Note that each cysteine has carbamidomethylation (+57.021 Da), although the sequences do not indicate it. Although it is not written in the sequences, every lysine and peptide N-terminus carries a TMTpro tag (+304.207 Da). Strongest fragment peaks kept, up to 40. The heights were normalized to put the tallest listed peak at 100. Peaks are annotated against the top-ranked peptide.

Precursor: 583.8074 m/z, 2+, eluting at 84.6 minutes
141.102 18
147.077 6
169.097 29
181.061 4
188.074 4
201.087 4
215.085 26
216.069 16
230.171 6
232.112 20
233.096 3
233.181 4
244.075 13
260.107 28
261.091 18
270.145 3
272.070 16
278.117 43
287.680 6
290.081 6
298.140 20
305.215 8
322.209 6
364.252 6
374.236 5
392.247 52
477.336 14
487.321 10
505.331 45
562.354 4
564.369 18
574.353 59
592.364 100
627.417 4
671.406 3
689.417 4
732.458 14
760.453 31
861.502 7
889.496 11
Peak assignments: 278.117 y2 +CV | 392.247 b1 +S | 505.331 b2 +L | 592.364 b3 +S | 689.417 b4 +P | 760.453 b5 +A | 889.496 b6 +E | 260.107 y2-18 | 487.321 b2-18 | 574.353 b3-18 | 671.406 b4-18 | 364.252 a1 | 477.336 a2 | 564.369 a3 | 732.458 a5 | 861.502 a6 | 141.102 PA-28 internal | 169.097 PA internal | 201.087 AE internal | 272.070 EC-18 internal | 290.081 EC internal | 298.140 PAE internal | 305.215 cleaved tag
Top hit: SLSPAECV (very high)
Mods: only the fixed ones; Formula: C43[13C]7H84N10[15N]2O17S; Theoretical neutral mass: 1165.5974 Da; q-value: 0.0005; Measured neutral mass: 1165.600 Da; Residues the ladder does not order: C7-V8

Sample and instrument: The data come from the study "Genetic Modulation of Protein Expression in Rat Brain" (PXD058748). Species of origin: Rattus norvegicus. For digestion, trypsin was used. Measured on Orbitrap Fusion (HCD).